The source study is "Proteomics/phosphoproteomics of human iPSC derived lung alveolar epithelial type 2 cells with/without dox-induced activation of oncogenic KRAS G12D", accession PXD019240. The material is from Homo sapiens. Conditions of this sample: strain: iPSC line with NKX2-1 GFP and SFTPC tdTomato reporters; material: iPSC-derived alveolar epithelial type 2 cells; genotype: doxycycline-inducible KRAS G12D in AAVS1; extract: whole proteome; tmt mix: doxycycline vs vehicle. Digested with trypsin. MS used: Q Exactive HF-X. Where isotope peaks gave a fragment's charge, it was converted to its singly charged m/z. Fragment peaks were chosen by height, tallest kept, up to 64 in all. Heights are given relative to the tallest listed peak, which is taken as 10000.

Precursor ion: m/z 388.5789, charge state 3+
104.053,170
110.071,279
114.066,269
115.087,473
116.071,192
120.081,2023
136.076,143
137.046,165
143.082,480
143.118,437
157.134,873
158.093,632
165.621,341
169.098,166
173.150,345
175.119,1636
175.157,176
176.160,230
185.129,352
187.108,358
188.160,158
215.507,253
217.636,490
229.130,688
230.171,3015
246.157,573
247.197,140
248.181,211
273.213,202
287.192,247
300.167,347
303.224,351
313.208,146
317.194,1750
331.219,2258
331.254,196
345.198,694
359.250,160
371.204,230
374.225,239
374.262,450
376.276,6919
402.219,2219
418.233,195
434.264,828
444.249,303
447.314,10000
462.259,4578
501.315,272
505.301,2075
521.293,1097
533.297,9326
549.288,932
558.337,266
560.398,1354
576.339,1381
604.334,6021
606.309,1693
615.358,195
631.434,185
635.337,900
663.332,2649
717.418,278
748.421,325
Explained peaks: y1 = 376.276 | y2 = 447.314 | y3 = 560.398 | y4 = 631.434 | b1 = 331.219 | b2 = 462.259 | b3 = 533.297 | b4 = 604.334 | b5 = 717.418 | y1-17 = 359.250 | b2-18 = 444.249 | a1 = 303.224 | a2 = 434.264 | a3 = 505.301 | a4 = 576.339 | internal AA-28 = 115.087 | internal AA = 143.082 | internal AL-28 = 157.134 | internal AL = 185.129 | Imm-M = 104.053 | whole tag = 230.171
Peptide: (tmt)-TMAALAK(tmt) - 0.99
Modified residues: a TMT 6/10/11-plex tag on the N-terminus and a TMT 6/10/11-plex tag on K7; Chemical formula: C46[13C]8H96N10[15N]2O13S; Explained intensity: 67%; From protein: cAMP-dependent protein kinase type I-alpha regulatory subunit (PRKAR1A, P10644); Location: 124-130; Taxon: Homo sapiens